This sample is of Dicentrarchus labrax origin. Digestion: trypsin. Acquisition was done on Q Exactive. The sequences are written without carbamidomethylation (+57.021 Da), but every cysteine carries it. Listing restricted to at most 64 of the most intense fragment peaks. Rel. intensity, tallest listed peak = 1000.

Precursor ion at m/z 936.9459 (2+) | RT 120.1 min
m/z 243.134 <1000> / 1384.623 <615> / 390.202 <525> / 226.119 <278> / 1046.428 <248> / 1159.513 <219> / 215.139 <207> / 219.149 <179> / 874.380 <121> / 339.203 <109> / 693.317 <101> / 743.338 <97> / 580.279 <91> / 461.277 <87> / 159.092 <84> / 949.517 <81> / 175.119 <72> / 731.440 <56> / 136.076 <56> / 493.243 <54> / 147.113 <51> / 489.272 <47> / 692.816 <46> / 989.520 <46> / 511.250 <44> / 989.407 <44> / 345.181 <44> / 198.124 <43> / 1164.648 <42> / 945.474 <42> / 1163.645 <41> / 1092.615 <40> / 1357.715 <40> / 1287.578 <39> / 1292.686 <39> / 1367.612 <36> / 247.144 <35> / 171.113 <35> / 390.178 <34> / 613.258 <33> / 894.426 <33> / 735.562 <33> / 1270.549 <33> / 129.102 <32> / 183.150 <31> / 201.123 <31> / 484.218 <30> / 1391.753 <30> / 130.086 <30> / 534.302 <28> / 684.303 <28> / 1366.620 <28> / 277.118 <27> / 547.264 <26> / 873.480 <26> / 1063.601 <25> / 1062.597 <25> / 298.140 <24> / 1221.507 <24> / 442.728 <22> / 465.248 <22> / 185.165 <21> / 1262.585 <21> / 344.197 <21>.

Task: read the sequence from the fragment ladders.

From precursor m/z 936.9459 and charge 2+, the neutral mass comes to 1871.877 Da.

From the C-terminus, the y series, with water plus one proton (19.018) as its origin:
y1 147.113: +128.095 = K
y? 493.243: +346.130 = an unresolved gap
y? 580.279: +87.036 = S
y? 743.338: +163.059 = Y
y? 874.380: +131.042 = M
y? 989.407: +115.027 = D
y? 1046.428: +57.021 = G
y? 1159.513: +113.085 = L/I
y? 1287.578: +128.065 = Q
y? 1384.623: +97.045 = P
Remaining mass between the last y ion and MH+: 488.26 = an unresolved gap

We read the b series from the N-terminus, starting from a proton (1.007):
b2 243.134: +242.127 = a gap that may be E + L/I, or K + N (this step gives no order)
b3 390.202: +147.068 = F
b4 489.272: +99.070 = V

The steps fix [gap 242.127]FVPQLGDMYS[gap 346.130]K, where a mass stands for residues that they leave open. I and L are not distinguished.

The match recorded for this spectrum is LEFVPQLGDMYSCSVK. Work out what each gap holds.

LE accounts for the 242.127 gap (calc. 242.127).
C(+57.02)SV accounts for the 346.130 gap (calc. 346.131).
The whole peptide comes to 1871.880 Da, against 1871.877 measured.

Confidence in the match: confident
Ions assigned:
243.134 b2
1384.623 y12
390.202 b3
226.119 internal PQ
1046.428 y9
1159.513 y10
215.139 a2
219.149 internal FV-CO
874.380 y7
339.203 internal PQL
743.338 y6
580.279 y5
461.277 a4
136.076 immonium Y
493.243 y4
147.113 y1
489.272 b4
692.816 y12++
511.250 internal PQLGD
989.407 y8
198.124 internal PQ-CO
1287.578 y11
1367.612 y12-H2O isotope
247.144 internal FV
171.113 internal LG
1270.549 y11-NH3
129.102 y1-H2O
130.086 y1-NH3
684.303 y12-NH3++
1366.620 y12-H2O
277.118 internal EF
344.197 internal FVP